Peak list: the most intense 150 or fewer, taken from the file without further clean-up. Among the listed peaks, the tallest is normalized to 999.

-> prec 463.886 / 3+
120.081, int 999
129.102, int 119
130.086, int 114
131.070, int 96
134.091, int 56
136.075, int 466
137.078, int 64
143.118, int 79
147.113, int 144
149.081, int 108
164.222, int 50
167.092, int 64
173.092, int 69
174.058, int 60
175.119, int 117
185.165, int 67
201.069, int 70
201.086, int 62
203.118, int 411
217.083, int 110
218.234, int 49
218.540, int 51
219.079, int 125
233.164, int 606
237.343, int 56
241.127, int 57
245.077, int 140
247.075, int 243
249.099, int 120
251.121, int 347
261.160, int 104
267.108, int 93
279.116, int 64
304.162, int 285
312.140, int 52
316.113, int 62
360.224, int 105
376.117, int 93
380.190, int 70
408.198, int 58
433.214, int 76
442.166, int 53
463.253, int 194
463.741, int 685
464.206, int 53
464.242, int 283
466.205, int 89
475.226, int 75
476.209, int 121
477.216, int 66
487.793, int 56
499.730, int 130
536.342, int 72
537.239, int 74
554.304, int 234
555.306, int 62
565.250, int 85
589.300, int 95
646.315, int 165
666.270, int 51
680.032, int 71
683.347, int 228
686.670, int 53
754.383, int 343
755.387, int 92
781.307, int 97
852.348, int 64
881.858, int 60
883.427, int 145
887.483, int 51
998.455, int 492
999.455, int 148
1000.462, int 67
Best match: IFMDEAEGHAAAK
Confidence in the match: 99%
Theoretical neutral mass: 1388.6395 Da | Explained intensity: 52% | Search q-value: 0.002 | Neutral mass: 1388.636 Da
Fragment annotation: immonium F at 120.081 | y(1)-H2O at 129.102 | y(1)-NH3 at 130.086 | y(1) at 147.113 | internal-EA-CO at 173.092 | internal-EA at 201.086 | internal-DE-CO at 217.083 | internal-MD-CO at 219.079 | a(2) at 233.164 | internal-DE at 245.077 | internal-MD at 247.075 | internal-FM-CO at 251.121 | b(2) at 261.160 | internal-FM at 279.116 | internal-DEA at 316.113 | y(4) at 360.224 | internal-MDE at 376.117 | y(9)-H2O^2 at 433.214 | y(10)^2 at 499.730 | y(6) at 554.304 | y(6) iso1 at 555.306 | y(11)^2 at 565.250 | y(7) at 683.347 | y(8) at 754.383 | y(8) iso1 at 755.387 | y(9) at 883.427 | y(10) at 998.455 | y(10) iso1 at 999.455 | y(10) iso2 at 1000.462

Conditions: The sample originates from Marchantia polymorpha. Digested with trypsin. Instrument: Orbitrap Exploris 480, HCD.